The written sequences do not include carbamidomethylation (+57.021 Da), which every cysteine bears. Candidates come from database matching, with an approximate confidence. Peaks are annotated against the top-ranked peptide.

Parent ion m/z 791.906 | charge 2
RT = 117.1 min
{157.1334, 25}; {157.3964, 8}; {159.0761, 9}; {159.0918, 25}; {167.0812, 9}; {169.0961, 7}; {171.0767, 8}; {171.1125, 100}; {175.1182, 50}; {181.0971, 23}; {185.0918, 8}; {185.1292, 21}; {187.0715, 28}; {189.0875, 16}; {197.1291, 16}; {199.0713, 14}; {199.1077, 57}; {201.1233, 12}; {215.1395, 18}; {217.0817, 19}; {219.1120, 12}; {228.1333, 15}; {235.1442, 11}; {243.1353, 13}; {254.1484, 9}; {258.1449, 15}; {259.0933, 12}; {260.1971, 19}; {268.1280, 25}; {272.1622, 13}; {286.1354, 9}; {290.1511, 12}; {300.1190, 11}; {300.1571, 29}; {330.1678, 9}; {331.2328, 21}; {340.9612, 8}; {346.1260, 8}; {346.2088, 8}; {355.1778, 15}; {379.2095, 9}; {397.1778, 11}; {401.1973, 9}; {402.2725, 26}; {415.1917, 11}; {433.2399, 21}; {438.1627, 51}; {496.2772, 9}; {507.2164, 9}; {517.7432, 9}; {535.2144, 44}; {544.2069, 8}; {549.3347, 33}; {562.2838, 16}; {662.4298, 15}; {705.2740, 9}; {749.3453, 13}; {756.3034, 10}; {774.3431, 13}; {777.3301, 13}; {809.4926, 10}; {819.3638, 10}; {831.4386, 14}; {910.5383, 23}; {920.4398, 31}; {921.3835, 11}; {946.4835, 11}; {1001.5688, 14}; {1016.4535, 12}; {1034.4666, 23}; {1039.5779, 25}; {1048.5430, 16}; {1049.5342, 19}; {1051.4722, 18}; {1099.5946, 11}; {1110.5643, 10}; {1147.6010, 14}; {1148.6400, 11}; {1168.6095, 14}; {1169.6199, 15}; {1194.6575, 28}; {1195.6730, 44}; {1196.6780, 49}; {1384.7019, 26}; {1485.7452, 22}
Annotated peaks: 260.20 [y2 +IK]; 331.23 [y3 +A]; 402.27 [y4 +A]; 549.33 [y5 +F]; 662.43 [y6 +L]; 809.49 [y7 +F]; 910.54 [y8 +T]; 1039.58 [y9 +E]; 1168.61 [y10 +E]; 1384.70 [y12 +SE]; 1485.75 [y13 +T]; 199.11 [b2 +PT]; 286.14 [b3 +S]; 921.38 [b8]; 1034.47 [b9 +L]; 181.10 [b2-18]; 268.13 [b3-18]; 397.18 [b4-18]; 756.30 [b7-18]; 1016.45 [b9-18]; 171.11 [a2]; 258.14 [a3]; 290.15 [internal-FAA]; 346.13 [internal-SEE]; 1169.62 [y10 isotope]
Putative peptide: PTSEEETFLFAAIK [99%]
Molecular formula: C73H111N15O24 | Intensity explained: 36% | Bond coverage: 12 of 13 | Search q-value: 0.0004 | Measured neutral mass: 1581.797 Da | Order not shown by the fragments: I13-K14

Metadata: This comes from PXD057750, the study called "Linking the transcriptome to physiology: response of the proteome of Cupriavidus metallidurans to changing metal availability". The biological source of the sample is Cupriavidus metallidurans CH34. Sample conditions: medium: Tris-buffered mineral salt medium with sodium gluconate. Peptides were produced with trypsin as the protease. Fragmentation was carried out by HCD, with Orbitrap Exploris 480 as the instrument.